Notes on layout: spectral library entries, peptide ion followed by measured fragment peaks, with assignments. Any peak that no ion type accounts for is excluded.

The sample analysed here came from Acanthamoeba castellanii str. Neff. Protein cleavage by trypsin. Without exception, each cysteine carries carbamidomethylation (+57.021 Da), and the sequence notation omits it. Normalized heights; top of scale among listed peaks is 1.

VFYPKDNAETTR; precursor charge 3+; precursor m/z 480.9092
102.056|0.06 immonium E
120.081|0.33 immonium F
136.076|0.25 immonium Y
175.119|0.28 y1
219.149|0.25 a2
247.145|0.07 b2
377.215|0.05 y3
577.303|0.06 y5
617.338|1.00 b5-H2O
691.340|0.13 y6
806.364|0.35 y7
934.464|0.38 y8
1031.505|0.78 y9
1194.589|0.31 y10
Confidence in the match: very strong, 99%

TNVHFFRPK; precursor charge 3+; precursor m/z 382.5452
110.072|0.43 immonium H
120.081|0.21 immonium F
129.102|0.14 y1-H2O
130.086|0.03 y1-NH3
147.113|0.03 y1
209.140|0.03 internal-VH-CO
216.097|0.08 b2
237.134|0.12 internal-VH
244.166|0.04 y2
257.138|0.04 internal-HF-CO
285.135|0.05 internal-HF
347.705|0.04 y5++
351.177|0.05 internal-NVH
376.871|0.02 precursor-NH3+++
400.266|0.06 y3
451.246|0.05 internal-FFR
547.335|0.32 y4
677.372|0.08 y5-NH3
694.403|0.82 y5
814.439|0.04 y6-NH3
831.462|1.00 y6
930.528|0.12 y7
1027.546|0.19 y8-NH3
1044.574|0.19 y8
Confidence in the match: very strong, 99%

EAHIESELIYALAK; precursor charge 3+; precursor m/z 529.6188
102.056|0.19 a1
110.071|0.13 immonium H
129.102|0.27 y1-H2O
130.087|0.06 y1-NH3
136.076|0.34 immonium Y
147.113|0.19 y1
185.129|0.06 internal-AL
199.072|0.03 internal-ES-H2O
199.180|0.17 internal-LI-CO
200.140|0.03 y2-H2O
201.087|0.03 b2
201.124|0.11 y2-NH3
217.082|0.03 internal-ES
218.150|0.26 y2
227.176|0.07 internal-LI
235.108|0.16 internal-YA
251.150|0.03 internal-HI
320.135|0.07 b3-H2O
331.234|0.24 y3
338.146|0.23 b3
348.193|0.26 internal-IYA
402.272|0.26 y4
419.228|0.10 internal-YALA
433.219|0.11 b4-H2O
451.230|0.18 b4
461.277|0.04 internal-LIYA
562.263|0.09 b5-H2O
565.334|1.00 y5
580.273|0.22 b5
649.293|0.09 b6-H2O
667.305|0.09 b6
678.418|0.44 y6
778.336|0.46 b7-H2O
791.502|0.13 y7
796.347|0.66 b7
881.431|0.05 a8
891.416|0.12 b8-H2O
909.430|0.48 b8
Confidence in the match: very strong, 99%

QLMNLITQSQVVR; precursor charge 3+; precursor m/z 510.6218
101.072|0.13 a1
104.054|0.16 immonium M
175.119|0.22 y1
242.150|0.07 b2
246.091|0.10 internal-MN
274.188|0.08 y2
359.174|0.09 internal-LMN
373.255|0.12 y3
469.223|0.10 b4-H2O
470.207|0.08 b4-NH3
487.234|0.16 b4
501.315|0.14 y4
582.306|0.16 b5-H2O
583.294|0.34 b5-NH3
588.348|0.57 y5
600.317|0.25 b5
699.376|0.15 y6-NH3
716.407|0.34 y6
796.441|0.08 b7-H2O
799.448|0.08 y7-H2O
800.428|0.08 y7-NH3
817.454|1.00 y7
Confidence in the match: very strong, 99%

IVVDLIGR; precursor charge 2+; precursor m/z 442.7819
171.149|0.02 internal-VV-CO
175.119|0.04 y1
185.165|0.43 a2
199.144|0.01 internal-VV
213.159|0.20 b2
232.140|0.03 y2
328.187|0.05 internal-VDL
345.224|0.05 y3
427.254|0.01 b4
458.308|0.26 y4
556.311|0.01 y5-NH3
573.335|0.29 y5
655.380|0.01 y6-NH3
672.403|1.00 y6
771.472|0.20 y7
Confidence in the match: very strong, 99%

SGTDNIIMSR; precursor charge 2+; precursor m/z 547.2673
145.061|0.09 b2
159.077|0.06 internal-GT
175.119|0.12 y1
199.071|0.05 internal-TD-H2O
217.081|0.04 internal-TD
228.098|0.03 b3-H2O
230.077|0.03 internal-DN
245.125|0.04 y2-NH3
246.108|0.05 b3
262.151|0.12 y2
313.114|0.03 internal-TDN-H2O
331.124|0.03 internal-TDN
341.218|0.06 internal-NII
343.125|0.06 b4-H2O
361.134|0.04 b4
393.192|0.36 y3
457.166|0.05 b5-H2O
458.151|0.11 b5-NH3
475.183|0.03 b5
506.276|1.00 y4
570.255|0.03 b6-H2O
571.233|0.05 b6-NH3
588.262|0.03 b6
619.359|0.27 y5
733.402|0.41 y6
848.430|0.37 y7
931.469|0.03 y8-H2O
949.475|0.10 y8
988.482|0.07 y9-H2O
Confidence in the match: very strong, 99%